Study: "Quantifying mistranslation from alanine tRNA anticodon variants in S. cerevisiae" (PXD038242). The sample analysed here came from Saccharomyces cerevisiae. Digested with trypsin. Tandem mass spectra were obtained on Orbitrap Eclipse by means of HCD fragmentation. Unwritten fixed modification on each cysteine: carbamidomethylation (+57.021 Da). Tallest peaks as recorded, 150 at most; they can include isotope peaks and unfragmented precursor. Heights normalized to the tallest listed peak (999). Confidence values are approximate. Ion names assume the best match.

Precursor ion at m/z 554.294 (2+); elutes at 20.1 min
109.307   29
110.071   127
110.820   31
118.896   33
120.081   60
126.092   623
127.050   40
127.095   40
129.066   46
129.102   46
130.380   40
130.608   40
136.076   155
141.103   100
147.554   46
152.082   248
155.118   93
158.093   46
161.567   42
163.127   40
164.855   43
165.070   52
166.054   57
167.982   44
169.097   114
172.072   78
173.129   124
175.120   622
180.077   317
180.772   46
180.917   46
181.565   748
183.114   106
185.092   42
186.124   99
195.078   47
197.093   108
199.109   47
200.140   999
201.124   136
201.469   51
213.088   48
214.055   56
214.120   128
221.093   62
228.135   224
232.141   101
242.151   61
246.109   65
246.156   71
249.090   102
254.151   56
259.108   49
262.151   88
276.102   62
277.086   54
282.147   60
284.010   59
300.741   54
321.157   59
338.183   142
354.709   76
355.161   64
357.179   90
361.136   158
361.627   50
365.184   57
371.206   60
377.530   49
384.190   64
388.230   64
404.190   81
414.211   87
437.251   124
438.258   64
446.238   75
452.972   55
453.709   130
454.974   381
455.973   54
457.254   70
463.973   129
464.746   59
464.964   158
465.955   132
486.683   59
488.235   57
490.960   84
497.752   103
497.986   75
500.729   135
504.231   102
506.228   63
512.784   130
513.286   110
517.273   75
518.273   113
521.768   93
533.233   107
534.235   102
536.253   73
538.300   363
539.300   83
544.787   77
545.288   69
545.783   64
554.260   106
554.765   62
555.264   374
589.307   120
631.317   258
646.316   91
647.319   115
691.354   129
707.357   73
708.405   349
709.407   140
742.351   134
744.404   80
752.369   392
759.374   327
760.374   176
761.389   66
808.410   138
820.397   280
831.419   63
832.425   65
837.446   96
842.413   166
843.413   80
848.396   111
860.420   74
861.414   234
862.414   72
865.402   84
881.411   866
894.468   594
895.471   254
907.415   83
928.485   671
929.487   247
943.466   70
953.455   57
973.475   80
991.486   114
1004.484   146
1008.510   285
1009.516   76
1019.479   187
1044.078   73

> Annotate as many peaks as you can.
* 175.12 = y1
* 338.18 = y2
* 437.25 = y3
* 538.30 = y4
* 708.41 = y5
* 354.71 = y5²⁺
* 837.45 = y6
* 894.47 = y7
* 1008.51 = y8
* 214.12 = b2
* 158.09 = y1-NH3
* 321.16 = y2-NH3
* 991.49 = y8-NH3
* 197.09 = b2-NH3
* 186.12 = a2
* 545.78 = precursor-NH3²⁺
* 357.18 = internal-GEK[+42.0106]
* 126.09 = Imm-K(ac)-NH3
* 136.08 = Imm-Y
* 127.10 = Imm-K(ac)-NH3 M+1
* 438.26 = y3 M+1
* 539.30 = y4 M+1
* 709.41 = y5 M+1
* 895.47 = y7 M+1
* 1009.52 = y8 M+1

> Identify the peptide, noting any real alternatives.
VNGEK[+42.0106]TVYR (0.99)

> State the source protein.
DNA replication licensing factor MCM2 (MCM2, P29469), residues 375 to 383.